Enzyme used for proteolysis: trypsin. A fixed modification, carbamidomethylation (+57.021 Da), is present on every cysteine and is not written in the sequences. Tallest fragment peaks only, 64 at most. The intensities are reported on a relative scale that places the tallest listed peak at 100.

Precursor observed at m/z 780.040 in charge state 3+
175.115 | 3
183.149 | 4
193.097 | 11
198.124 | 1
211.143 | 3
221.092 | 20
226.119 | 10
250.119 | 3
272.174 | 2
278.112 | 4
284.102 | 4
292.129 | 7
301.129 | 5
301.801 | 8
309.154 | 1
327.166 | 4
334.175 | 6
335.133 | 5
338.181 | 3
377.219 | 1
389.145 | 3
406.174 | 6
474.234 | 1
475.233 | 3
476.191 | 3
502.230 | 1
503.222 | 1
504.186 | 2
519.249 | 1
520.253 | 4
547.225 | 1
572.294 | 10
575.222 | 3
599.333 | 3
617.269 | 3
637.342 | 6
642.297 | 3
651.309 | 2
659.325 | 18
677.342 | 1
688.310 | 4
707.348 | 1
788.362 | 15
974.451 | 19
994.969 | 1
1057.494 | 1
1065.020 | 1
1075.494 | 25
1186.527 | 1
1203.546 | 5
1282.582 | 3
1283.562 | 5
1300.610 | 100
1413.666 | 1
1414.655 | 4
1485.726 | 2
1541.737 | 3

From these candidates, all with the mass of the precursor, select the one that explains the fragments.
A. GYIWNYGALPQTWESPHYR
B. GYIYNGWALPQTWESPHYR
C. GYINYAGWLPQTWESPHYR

Answer: A

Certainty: confident
Fragment assignments: y2 = 338.18; y3 = 475.23; y4 = 572.29; y5 = 659.33; y6 = 788.36; y7 = 974.45; y8 = 1075.49; y9 = 1203.55; y10 = 1300.61; y11 = 1413.67; y11^2 = 707.35; y13 = 1541.74; b2 = 221.09; b3 = 334.18; b4 = 520.25; y5-NH3 = 642.30; y8-H2O = 1057.49; y9-NH3 = 1186.53; y10-H2O = 1282.58; y10-NH3 = 1283.56; b5-NH3 = 617.27; a2 = 193.10; LP-CO internal = 183.15; PQ-CO internal = 198.12; LP internal = 211.14; PQ internal = 226.12; NY-CO internal = 250.12; NY internal = 278.11; YGA internal = 292.13; WN internal = 301.13; PQT-H2O internal = 309.15; PQT internal = 327.17; NYG internal = 335.13; NYGA internal = 406.17